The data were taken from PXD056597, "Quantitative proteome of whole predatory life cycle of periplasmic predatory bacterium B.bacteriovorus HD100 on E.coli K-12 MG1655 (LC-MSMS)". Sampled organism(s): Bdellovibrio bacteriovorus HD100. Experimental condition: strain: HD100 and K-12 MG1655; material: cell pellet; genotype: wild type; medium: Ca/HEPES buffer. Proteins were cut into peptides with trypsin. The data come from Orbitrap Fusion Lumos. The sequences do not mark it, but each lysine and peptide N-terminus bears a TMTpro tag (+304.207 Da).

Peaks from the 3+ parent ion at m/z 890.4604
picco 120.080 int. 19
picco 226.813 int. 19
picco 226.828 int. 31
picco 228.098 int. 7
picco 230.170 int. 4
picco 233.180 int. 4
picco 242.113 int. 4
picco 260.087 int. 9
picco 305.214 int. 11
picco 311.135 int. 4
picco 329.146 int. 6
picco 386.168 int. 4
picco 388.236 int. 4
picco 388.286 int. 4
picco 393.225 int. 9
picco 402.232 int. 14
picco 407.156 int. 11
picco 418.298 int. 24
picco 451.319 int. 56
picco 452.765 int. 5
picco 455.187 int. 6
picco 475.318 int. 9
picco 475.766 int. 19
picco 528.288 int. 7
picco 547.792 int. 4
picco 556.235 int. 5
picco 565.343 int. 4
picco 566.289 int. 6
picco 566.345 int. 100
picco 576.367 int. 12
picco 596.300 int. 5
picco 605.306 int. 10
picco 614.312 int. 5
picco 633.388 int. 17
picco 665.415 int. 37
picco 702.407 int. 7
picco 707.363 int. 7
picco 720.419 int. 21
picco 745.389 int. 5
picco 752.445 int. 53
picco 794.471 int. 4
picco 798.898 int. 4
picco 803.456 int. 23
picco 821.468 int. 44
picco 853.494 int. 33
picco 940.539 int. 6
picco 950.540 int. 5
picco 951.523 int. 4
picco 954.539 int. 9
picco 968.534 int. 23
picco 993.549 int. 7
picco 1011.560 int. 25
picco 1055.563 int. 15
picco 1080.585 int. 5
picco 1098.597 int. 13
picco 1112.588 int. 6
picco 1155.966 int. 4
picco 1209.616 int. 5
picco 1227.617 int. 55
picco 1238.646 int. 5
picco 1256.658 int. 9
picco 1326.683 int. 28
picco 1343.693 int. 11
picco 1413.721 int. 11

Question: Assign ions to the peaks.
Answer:
y2 566.345
y1 451.319
b10 1227.617
y4 752.445
b6 821.468
y3 665.415
y5 853.494
b11 1326.683
y7 1011.560
b1 418.298
b6-H2O 803.456
b7 968.534
b5 720.419
imm. F 120.080
b4 633.388
b8 1055.563
y8 1098.597
b3 576.367
b12 1413.721
whole tag 305.214
y11 1343.693
internal-FSGD 407.156
y6 954.539
b2 475.318
y10 1256.658
internal-SGD 260.087
y7-H2O 993.549
b5-H2O 702.407
a7 940.539
b9 1112.588
y8-H2O 1080.585
y10-H2O 1238.646
y14-H2O^2 798.898

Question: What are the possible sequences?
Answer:
  LGTGSTFSGDVSGTSGTTSVDK [very strong, 99%]

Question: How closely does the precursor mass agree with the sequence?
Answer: Expected m/z 890.4636; deviation -3.6 ppm.